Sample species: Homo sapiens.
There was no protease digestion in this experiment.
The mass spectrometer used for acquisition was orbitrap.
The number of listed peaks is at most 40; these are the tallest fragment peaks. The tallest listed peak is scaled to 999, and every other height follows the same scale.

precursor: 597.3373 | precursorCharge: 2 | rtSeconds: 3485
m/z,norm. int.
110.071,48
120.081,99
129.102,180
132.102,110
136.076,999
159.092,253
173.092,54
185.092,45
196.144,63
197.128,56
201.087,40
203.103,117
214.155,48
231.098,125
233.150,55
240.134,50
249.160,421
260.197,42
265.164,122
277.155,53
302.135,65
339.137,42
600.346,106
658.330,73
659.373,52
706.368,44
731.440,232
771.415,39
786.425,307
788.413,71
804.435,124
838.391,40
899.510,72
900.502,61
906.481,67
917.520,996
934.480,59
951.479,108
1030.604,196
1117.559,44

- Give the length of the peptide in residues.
  Its length is 9 residues.

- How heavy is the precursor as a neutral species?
  The neutral mass is 1192.660 Da, from (m/z − 1.00728) × 2.

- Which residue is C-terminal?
  Leucine or isoleucine (L/I)

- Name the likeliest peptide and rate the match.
  YLWSRVEKL (prob. 99%)

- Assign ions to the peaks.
    132.10 y1
  136.08 imm. Y
  159.09 imm. W
  249.16 a2
  260.20 y2
  277.16 b2
  706.37 b5
  731.44 y6
  788.41 b6-NH3
  899.51 y7-H2O
  900.50 y7-NH3
  906.48 a7
  917.52 y7
  934.48 b7
  1030.60 y8

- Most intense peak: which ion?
  Ion imm. Y is the peak at m/z 136.076: the immonium ion of tyrosine.

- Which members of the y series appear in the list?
  y1, y2, y6, y7 and y8.